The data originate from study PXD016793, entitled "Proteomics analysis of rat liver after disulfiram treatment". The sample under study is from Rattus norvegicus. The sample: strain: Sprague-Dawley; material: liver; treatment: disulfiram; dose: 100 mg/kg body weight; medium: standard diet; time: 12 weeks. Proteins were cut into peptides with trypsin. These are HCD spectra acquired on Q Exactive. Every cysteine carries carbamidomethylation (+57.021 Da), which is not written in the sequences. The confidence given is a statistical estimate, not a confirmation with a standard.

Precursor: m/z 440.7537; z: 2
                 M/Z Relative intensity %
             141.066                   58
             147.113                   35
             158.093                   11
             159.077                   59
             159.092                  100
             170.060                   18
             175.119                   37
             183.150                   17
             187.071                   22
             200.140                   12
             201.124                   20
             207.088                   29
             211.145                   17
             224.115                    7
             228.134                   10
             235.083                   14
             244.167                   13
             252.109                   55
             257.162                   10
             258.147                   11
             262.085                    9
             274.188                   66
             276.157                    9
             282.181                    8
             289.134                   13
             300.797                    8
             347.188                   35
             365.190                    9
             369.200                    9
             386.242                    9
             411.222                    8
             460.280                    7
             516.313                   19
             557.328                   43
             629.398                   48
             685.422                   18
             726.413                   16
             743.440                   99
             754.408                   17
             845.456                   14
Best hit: HNLIEVR
Confidence in the match: near certain, 99%
Modifications: none; Elemental formula: C38H65N13O11; Monoisotopic mass: 879.4926 Da; Matched intensity: 40%; Observed mass: 879.493 Da; Order not fixed by the main ion series: I4-E5
Fragment annotation: 175.119 y1, 274.188 y2, 516.313 y4, 629.398 y5, 743.440 y6, 252.109 b2, 365.190 b3, 158.093 y1-NH3, 257.162 y2-NH3, 726.413 y6-NH3, 235.083 b2-NH3, 224.115 a2, 200.140 internal NL-CO, 228.134 internal NL